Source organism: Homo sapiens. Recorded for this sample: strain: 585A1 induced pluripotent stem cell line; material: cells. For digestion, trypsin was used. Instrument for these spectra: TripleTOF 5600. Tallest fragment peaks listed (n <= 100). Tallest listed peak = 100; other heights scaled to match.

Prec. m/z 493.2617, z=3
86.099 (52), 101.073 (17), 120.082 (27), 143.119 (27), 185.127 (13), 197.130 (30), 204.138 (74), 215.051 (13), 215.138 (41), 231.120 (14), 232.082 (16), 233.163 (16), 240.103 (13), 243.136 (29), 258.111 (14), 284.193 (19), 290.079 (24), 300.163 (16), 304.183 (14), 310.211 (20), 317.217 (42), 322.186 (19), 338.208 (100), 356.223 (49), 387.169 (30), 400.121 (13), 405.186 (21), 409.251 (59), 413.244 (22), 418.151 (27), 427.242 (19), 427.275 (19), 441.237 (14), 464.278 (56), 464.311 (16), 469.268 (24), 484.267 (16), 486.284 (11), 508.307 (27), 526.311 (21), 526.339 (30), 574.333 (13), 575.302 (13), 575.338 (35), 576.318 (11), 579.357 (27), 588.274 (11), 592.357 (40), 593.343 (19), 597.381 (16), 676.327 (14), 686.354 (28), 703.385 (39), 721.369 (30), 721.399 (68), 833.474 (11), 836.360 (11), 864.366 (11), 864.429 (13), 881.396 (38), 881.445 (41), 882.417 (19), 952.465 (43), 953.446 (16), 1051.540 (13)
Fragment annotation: 86.10: immonium L/I, 101.07: immonium Q, 120.08: immonium F, 204.14: y2, 215.14: a2, 240.10: int. EQ-H2O, 243.14: b2, 258.11: int. EQ, 317.22: y3, 338.21: b3-H2O, 356.22: b3, 409.25: b4-H2O, 526.34: b5, 579.36: b6-H2O, 592.36: y5, 703.39: y6-H2O, 721.40: y6, 881.45: y7, 952.47: y8, 1051.54: y9
Likeliest peptide: ELLAVAC(cam)EQFLGK (confidence 99%)
Formula: C66H108N16O20S | Calculated mass: 1476.7647 Da | Cleavages seen: 9 of 12 | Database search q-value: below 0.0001 | Protein match: Flotillin-2 (FLOT2, Q14254) | Protein positions: 82-94 | Taxon: Homo sapiens | Observed mass: 1476.763 Da | Residues whose order the peaks leave open: E1-L2, Q9-F10, G12-K13